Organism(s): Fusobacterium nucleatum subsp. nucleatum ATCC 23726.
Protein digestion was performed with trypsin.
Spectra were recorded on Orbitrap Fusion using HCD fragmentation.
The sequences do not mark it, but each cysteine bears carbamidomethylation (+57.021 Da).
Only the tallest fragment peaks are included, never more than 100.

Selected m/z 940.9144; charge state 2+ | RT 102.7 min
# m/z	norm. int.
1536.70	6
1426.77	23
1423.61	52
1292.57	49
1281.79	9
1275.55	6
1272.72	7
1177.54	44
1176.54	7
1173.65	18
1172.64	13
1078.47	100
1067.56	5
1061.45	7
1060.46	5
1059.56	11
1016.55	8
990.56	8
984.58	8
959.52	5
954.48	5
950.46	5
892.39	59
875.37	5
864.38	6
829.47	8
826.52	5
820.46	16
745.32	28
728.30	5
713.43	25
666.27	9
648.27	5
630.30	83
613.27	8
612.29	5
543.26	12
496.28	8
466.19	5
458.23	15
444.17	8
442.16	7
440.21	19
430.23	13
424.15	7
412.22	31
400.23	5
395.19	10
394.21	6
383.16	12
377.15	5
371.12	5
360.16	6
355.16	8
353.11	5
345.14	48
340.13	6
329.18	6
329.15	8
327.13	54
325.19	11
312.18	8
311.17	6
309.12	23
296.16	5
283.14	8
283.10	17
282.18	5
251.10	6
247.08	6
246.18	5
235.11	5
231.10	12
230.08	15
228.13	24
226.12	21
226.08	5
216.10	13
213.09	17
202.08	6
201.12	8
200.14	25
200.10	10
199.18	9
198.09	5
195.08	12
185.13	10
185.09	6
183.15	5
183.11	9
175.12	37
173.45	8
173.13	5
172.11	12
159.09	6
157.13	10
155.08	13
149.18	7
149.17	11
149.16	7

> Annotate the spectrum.
175.12: y1 | 312.18: y2 | 543.26: y5 | 630.30: y6 | 745.32: y7 | 892.39: y8 | 1078.47: y9 | 1177.54: y10 | 1292.57: y11 | 1423.61: y12 | 1536.70: y13 | 231.10: b2 | 345.14: b3 | 458.23: b4 | 612.29: y6-H2O | 613.27: y6-NH3 | 728.30: y7-NH3 | 875.37: y8-NH3 | 1060.46: y9-H2O | 1061.45: y9-NH3 | 1275.55: y11-NH3 | 213.09: b2-H2O | 327.13: b3-H2O | 440.21: b4-H2O | 430.23: a4 | 198.09: int. TN-H2O | 200.14: int. NI-CO | 216.10: int. TN | 228.13: int. NI | 247.08: int. MD | 311.17: int. TNI-H2O | 329.18: int. TNI | 360.16: int. IMD | 159.09: immonium W

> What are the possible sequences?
{"ETNIMDVWFDSGSSHR": "99%"}